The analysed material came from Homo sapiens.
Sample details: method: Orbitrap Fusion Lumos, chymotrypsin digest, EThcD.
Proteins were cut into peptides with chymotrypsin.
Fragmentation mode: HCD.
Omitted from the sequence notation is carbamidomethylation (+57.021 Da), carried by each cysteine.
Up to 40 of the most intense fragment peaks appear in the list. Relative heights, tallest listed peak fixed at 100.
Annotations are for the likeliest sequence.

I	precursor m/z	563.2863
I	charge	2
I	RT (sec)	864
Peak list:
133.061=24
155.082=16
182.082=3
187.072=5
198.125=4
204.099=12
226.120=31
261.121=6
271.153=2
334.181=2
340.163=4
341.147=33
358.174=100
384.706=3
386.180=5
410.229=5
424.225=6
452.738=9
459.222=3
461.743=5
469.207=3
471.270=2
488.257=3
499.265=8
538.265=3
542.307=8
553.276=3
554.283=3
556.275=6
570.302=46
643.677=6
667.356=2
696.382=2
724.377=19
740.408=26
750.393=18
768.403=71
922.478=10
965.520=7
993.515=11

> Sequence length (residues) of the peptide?
The peptide has 11 residues.

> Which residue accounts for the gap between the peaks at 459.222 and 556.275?
Gap 97.053: proline (P), residue mass 97.053.

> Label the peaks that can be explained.
358.17 (y4), 768.40 (b7), 570.30 (b5), 341.15 (y4-NH3), 226.12 (internal PGA), 740.41 (a7), 133.06 (y1), 750.39 (b7-H2O), 155.08 (internal PG), 204.10 (y2), 993.52 (b10), 922.48 (b9), 452.74 (b9-H2O(2+)), 499.27 (b4), 542.31 (a5), 965.52 (a10), 261.12 (y3), 556.28 (y6), 424.23 (b8-H2O(2+)), 461.74 (b9(2+)), 386.18 (b3), 187.07 (y2-NH3), 340.16 (y4-H2O), 488.26 (b10-H2O(2+)), 538.27 (y6-H2O), 459.22 (y5), 384.71 (b7(2+)), 554.28 (prec-H2O(2+)), 553.28 (b5-NH3), 271.15 (b2), 667.36 (b6), 334.18 (b6(2+)), 471.27 (a4)

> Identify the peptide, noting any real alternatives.
NRDLAPTPGAN
Match probability: 0.99

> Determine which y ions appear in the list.
y1, y2, y3, y4, y5 and y6.